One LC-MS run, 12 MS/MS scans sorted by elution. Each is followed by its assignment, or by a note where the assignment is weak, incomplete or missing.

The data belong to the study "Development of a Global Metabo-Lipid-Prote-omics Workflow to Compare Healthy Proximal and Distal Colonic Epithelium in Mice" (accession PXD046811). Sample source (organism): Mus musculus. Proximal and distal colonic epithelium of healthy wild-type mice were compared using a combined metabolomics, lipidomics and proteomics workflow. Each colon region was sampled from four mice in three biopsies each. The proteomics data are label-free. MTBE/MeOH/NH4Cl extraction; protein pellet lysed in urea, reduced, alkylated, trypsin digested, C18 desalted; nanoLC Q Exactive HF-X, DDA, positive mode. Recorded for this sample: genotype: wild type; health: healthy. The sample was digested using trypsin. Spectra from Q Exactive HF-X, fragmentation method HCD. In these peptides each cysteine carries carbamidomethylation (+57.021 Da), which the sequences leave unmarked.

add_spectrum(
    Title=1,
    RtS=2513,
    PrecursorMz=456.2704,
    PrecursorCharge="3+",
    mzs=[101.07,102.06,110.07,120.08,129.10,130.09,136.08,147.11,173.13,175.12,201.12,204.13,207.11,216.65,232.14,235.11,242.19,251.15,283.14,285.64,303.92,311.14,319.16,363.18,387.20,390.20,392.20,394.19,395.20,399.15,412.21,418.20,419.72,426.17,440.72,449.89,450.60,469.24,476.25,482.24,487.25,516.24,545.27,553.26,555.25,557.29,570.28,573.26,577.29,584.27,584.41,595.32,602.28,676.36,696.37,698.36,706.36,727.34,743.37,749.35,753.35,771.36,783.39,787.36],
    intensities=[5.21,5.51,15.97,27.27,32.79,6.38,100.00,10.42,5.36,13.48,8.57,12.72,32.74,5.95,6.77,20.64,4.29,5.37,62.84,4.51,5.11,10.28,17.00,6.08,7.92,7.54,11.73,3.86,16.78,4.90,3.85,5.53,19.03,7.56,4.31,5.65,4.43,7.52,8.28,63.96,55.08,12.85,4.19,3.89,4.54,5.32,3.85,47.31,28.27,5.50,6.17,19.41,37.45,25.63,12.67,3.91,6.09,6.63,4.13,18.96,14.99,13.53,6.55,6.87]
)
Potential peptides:
  HRFEVNPVLKK - highly likely, 90%
Ion assignments:
102.06: imm(E)
110.07: imm(H)
120.08: imm(F)
129.10: y1-H2O
130.09: y1-NH3
147.11: y1
285.64: b4++
392.20: b6++
440.72: b7++
553.26: b4-NH3
570.28: b4
584.41: y5
783.39: b6

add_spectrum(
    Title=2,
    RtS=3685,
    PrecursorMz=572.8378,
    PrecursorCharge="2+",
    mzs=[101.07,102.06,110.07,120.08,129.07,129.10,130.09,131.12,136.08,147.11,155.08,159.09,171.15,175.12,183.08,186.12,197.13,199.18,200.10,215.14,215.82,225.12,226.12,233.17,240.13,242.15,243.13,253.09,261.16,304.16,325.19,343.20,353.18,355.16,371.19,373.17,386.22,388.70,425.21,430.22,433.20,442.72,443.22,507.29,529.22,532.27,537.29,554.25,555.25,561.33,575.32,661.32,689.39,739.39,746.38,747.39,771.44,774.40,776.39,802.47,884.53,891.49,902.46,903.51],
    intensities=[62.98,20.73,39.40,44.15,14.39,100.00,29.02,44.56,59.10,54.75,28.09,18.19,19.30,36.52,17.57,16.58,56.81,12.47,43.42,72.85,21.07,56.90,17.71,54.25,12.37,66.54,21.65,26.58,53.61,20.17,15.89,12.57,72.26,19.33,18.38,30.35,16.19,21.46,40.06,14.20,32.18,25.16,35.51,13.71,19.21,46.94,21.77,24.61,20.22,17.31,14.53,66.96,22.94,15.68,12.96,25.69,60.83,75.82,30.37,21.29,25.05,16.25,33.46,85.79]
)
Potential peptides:
  LQTLQTALEK - highly likely, 90%
Ion assignments:
101.07: imm(Q)
102.06: imm(E)
129.10: y1-H2O
130.09: y1-NH3
147.11: y1
225.12: b2-NH3
242.15: b2
325.19: b3-H2O
343.20: b3
507.29: y9-H2O++
561.33: y5
689.39: y6
802.47: y7
903.51: y8
Looks chimeric with: ELQLEVEER, 2+, precursor 572.80. Ions: y1 175.12, b2 243.13, y2 304.16, b3 371.19, y3 433.20, y4 532.27, y5 661.32, y6 774.40, y7 902.46

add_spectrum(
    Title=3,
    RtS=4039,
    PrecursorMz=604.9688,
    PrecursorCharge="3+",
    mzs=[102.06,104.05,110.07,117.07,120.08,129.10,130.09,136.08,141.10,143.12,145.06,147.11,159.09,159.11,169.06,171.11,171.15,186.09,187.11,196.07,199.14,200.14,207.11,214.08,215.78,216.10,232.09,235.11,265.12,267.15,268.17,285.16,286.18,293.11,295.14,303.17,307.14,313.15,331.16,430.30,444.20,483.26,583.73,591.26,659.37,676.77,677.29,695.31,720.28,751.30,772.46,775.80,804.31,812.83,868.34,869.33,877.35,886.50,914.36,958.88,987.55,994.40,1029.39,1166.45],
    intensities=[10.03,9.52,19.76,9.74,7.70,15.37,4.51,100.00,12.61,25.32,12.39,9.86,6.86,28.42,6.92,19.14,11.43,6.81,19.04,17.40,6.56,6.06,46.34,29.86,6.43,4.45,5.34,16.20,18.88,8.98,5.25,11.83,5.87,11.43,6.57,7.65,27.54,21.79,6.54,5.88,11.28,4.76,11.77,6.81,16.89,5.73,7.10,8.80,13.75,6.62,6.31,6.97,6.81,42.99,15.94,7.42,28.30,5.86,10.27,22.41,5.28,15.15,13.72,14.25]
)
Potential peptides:
  NIHDQSMTNINDGLLK - highly likely, 90%
Ion assignments:
104.05: imm(M)
110.07: imm(H)
129.10: y1-H2O
130.09: y1-NH3
147.11: y1
200.14: a2
430.30: y4
659.37: y6
695.31: b6
772.46: y7
886.50: y8
987.55: y9
Looks chimeric with: GSSVVAYEGQSWHDYCFHCK, 4+, precursor 605.01. Ions: b2 145.06, b3 232.09, y2 307.14, b4 331.16, y3 444.20, y5 751.30, y6 914.36, y7 1029.39, y8 1166.45

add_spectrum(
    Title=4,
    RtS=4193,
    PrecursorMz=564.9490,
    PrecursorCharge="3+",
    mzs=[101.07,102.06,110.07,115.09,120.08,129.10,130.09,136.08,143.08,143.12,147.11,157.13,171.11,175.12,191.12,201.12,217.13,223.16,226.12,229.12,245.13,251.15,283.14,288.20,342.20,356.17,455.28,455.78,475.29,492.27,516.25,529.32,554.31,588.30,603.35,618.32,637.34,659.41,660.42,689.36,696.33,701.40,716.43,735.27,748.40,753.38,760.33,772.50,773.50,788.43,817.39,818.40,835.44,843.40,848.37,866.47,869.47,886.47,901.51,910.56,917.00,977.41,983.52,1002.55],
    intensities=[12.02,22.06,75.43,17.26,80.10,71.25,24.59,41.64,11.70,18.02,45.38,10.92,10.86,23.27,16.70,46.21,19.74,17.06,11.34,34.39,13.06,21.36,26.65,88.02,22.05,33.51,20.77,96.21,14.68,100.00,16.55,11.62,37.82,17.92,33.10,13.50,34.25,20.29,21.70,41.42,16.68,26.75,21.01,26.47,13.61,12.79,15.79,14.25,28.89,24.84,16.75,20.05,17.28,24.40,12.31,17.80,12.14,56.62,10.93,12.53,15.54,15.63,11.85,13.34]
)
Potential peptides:
  KCEAMDLEISQLQK - highly likely, 90%
Ion assignments:
101.07: imm(Q)
102.06: imm(E)
129.10: y1-H2O
130.09: y1-NH3
147.11: y1
603.35: y5
716.43: y6
848.37: b7
977.41: b8

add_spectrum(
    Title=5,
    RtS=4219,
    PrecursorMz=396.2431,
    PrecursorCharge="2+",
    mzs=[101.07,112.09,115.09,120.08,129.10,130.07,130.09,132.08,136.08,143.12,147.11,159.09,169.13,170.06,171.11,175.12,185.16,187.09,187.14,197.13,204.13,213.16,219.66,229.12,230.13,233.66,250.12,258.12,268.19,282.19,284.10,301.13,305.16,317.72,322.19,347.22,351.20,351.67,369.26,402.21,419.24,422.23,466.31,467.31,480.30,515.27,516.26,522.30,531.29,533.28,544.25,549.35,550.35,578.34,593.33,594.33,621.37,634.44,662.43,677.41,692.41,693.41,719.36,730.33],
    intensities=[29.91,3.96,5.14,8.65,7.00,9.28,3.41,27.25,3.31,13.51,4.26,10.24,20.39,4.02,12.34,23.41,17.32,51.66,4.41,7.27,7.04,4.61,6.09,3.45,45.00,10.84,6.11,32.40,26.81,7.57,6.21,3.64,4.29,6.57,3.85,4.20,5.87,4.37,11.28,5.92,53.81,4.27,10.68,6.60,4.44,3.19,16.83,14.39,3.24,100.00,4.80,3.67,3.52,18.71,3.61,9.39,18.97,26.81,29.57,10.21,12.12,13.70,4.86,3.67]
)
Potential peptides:
  VAVSLFR - highly likely, 90%
Ion assignments:
112.09: imm(R-NH3)
120.08: imm(F)
143.12: a2
171.11: b2
175.12: y1
305.16: y2-NH3
322.19: y2
522.30: y4
621.37: y5
692.41: y6

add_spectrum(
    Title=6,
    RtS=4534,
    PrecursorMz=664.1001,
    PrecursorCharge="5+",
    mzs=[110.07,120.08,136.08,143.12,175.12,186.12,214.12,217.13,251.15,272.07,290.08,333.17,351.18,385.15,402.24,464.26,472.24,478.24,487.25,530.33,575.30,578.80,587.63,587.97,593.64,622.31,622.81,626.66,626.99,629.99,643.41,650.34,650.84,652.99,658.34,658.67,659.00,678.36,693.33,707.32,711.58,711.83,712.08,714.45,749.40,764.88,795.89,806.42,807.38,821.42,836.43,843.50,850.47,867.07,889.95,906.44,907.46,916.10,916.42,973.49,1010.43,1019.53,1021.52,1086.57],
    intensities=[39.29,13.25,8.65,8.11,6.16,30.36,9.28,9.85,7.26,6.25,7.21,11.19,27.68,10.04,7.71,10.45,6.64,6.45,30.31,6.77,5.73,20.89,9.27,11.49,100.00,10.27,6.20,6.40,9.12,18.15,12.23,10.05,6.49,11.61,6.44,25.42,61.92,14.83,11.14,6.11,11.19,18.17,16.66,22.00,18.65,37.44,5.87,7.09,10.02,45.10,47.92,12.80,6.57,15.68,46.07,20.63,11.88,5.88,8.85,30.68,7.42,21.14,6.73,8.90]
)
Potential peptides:
  ECLAPFSGGSFFEHEGRPLCENHFHAQR - about even, 60%
  another sequence or form - about even, 40%
Ion assignments:
110.07: imm(H)
120.08: imm(F)
175.12: y1
272.07: b2-H2O
290.08: b2
385.15: b3-H2O
658.34: y5
867.07: y22+++
916.10: y23+++
Looks chimeric with: NVHINDNVLHSAFEVGAR, 3+, precursor 664.67. Ions: b2 214.12, b3 351.18, y4 402.24, b4 464.26, y6 678.36, b6 693.33, y7 749.40, b7 807.38, y8 836.43, b8 906.44, y9 973.49, b9 1019.53, y10 1086.57

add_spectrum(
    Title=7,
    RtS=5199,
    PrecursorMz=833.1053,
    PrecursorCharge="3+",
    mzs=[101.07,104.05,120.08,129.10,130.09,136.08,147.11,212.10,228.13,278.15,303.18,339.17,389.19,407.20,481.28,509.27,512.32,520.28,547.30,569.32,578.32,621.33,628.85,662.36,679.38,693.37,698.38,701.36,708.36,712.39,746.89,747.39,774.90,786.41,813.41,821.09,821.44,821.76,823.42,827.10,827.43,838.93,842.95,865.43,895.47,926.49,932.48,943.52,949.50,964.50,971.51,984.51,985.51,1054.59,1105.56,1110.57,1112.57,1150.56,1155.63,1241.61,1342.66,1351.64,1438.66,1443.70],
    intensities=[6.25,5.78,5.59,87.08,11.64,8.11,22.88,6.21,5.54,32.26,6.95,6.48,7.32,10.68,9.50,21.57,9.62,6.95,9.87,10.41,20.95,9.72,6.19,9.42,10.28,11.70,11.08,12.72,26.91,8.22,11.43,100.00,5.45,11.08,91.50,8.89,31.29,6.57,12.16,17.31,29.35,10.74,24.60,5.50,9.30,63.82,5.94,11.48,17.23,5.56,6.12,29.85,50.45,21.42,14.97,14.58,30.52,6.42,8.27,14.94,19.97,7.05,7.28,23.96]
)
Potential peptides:
  RLLEGEDIKTTEYQLSTLEMK - highly likely, 90%
Ion assignments:
101.07: imm(Q)
104.05: imm(M)
129.10: y1-H2O
130.09: y1-NH3
136.08: imm(Y)
147.11: y1
278.15: y2
389.19: y3-H2O
407.20: y3
512.32: b4
520.28: y4
569.32: b10-H2O++
578.32: b10++
621.33: y5
628.85: b11++
693.37: b12++
698.38: b6
708.36: y6
774.90: b13++
786.41: y13++
813.41: b7
821.44: y7
827.10: precursor-H2O+++
827.43: precursor-NH3+++
838.93: b14++
842.95: y14++
895.47: b15++
926.49: b8
932.48: y8-NH3
949.50: y8
1054.59: b9
1105.56: y19-H2O++
1110.57: b19++
1112.57: y9
1155.63: b10
1241.61: y10
1342.66: y11
1443.70: y12

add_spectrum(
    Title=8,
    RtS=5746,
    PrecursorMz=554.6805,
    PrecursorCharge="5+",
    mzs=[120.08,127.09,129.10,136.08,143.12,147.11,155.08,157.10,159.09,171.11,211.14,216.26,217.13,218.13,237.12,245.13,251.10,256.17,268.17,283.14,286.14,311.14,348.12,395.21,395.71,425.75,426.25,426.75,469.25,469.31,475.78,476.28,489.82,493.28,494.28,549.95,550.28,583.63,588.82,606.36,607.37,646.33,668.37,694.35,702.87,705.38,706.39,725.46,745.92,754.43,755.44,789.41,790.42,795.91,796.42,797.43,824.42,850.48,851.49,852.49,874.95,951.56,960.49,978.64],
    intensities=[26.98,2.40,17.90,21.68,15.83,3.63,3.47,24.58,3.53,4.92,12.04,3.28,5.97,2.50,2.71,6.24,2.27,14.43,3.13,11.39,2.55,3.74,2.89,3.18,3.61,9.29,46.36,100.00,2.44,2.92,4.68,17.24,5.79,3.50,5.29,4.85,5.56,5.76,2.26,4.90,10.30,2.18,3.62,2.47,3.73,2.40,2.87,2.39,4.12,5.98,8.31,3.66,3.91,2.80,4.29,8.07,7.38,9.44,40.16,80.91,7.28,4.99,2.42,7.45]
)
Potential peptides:
  GPLINSEFYTGWLDHWGKPHSTVK - highly likely, 90%
Ion assignments:
120.08: imm(F)
127.09: a2
129.10: y1-H2O
136.08: imm(Y)
147.11: y1
155.08: b2
159.09: imm(W)
268.17: b3
549.95: y14+++
550.28: y14+++ iso1
583.63: y15+++
646.33: y11++
668.37: y6
702.87: y12++
795.91: y13++
824.42: y14++
874.95: y15++
Looks chimeric with: GVVPFIFQAK, 2+, precursor 553.32. Ions: b2 157.10, b3 256.17, y4 493.28, y5 606.36, y7 850.48

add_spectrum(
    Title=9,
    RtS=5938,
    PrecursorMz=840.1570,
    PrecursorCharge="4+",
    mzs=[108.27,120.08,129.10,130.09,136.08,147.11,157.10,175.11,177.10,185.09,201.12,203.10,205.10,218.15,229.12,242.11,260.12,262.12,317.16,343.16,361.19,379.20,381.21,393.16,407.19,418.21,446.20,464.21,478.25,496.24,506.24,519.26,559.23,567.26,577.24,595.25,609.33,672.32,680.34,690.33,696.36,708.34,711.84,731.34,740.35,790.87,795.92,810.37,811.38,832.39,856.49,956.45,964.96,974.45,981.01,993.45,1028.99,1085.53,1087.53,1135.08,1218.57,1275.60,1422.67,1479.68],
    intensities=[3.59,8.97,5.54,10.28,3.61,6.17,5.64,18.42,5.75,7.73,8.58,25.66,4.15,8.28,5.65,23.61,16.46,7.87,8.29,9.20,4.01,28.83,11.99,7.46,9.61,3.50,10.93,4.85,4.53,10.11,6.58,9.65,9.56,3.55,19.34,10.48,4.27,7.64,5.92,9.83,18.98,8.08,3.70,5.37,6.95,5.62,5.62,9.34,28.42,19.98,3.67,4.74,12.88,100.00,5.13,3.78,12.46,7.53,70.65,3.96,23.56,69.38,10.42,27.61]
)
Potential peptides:
  DLNVDGFNDVVIGAPLEDDHAGAVYIYHGSGK - highly likely, 90%
Ion assignments:
120.08: imm(F)
129.10: y1-H2O
130.09: y1-NH3
136.08: imm(Y)
147.11: y1
201.12: a2
229.12: b2
343.16: b3
680.34: y13++
956.45: y18-NH3++
964.96: y18++
1028.99: y20++
1085.53: y21++
1135.08: y22++

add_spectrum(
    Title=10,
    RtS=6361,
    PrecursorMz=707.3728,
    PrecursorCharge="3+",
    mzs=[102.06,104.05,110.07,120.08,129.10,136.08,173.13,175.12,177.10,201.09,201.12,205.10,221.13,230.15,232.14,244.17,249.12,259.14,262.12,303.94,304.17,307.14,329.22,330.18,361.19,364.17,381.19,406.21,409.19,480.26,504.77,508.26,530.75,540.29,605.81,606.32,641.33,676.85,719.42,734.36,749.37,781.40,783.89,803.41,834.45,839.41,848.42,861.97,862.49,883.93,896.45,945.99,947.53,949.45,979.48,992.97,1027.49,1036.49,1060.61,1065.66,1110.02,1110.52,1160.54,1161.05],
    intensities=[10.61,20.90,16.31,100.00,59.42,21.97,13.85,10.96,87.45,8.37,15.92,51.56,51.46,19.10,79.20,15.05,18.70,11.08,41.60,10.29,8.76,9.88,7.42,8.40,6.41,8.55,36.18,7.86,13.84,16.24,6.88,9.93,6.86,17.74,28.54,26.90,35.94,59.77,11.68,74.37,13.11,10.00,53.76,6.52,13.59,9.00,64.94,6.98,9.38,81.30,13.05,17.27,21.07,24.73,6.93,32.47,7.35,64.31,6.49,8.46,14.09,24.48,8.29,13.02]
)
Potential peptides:
  TKVADYMNHLIDIGVAGFR - highly likely, 90%
Ion assignments:
104.05: imm(M)
110.07: imm(H)
120.08: imm(F)
136.08: imm(Y)
175.12: y1
230.15: b2
329.22: b3
530.75: b9++
719.42: y7
749.37: b13-NH3++
803.41: y14++
834.45: y8
896.45: y16++
945.99: y17++
947.53: y9
1060.61: y10

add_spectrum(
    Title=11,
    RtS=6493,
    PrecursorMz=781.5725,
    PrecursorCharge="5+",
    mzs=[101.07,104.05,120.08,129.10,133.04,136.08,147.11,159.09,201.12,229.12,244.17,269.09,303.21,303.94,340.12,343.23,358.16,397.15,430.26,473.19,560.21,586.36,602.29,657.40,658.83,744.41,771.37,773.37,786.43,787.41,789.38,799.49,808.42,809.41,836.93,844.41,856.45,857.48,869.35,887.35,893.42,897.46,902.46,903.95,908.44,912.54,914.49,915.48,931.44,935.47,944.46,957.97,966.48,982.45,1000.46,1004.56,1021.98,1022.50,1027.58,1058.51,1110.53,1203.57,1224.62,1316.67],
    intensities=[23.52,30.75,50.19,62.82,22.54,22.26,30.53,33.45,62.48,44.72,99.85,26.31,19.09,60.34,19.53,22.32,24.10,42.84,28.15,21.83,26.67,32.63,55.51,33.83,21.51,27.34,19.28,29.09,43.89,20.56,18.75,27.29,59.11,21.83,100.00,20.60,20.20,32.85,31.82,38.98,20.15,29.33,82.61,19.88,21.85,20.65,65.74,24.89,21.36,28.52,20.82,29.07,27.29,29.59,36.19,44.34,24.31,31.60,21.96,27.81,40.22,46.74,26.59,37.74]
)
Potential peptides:
  ESKPDSQDLLDLEDVCQQMGPMIDEKLEEIDRK - highly likely, 90%
Ion assignments:
101.07: imm(Q)
104.05: imm(M)
129.10: y1-H2O
133.04: imm(C(cam))
147.11: y1
303.21: y2
358.16: internal-DLE
473.19: internal-DLED
808.42: y13++
836.93: y14++
902.46: y15++
957.97: y16-NH3++
966.48: y16++
982.45: b9-H2O
1000.46: b9
1110.53: y18++

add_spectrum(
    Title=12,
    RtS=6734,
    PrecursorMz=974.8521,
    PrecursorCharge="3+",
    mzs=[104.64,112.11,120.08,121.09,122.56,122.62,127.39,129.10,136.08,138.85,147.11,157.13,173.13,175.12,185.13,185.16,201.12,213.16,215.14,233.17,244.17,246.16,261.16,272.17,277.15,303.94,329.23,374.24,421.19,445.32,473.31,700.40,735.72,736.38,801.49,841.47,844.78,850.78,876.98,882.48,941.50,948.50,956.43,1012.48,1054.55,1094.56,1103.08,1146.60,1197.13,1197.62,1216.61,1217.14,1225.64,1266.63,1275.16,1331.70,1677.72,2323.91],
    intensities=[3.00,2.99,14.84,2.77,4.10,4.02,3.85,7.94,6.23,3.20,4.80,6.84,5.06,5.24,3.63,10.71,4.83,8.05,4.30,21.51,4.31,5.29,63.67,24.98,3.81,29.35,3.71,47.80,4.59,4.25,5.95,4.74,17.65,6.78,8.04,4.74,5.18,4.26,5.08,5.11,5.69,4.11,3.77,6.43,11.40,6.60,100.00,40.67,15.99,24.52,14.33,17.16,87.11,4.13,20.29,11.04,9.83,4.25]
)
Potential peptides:
  LFLVGTSPPEEAAREPQLADLLSLEAR - highly likely, 90%
Ion assignments:
120.08: imm(F)
157.13: internal-LA-CO
173.13: internal-LS-CO
175.12: y1
185.13: internal-LA
185.16: internal-LV-CO
201.12: internal-LS
213.16: internal-LV
233.17: a2
246.16: y2
261.16: b2
374.24: b3
445.32: a4
473.31: b4
700.40: b7-H2O
801.49: y7
841.47: y15++
876.98: y16++
941.50: y17++
1054.55: y19++
1094.56: y20-NH3++
1103.08: y20++
1146.60: y21++
1197.13: y22++
1216.61: y23-H2O++
1225.64: y23++
1275.16: y24++
1331.70: y25++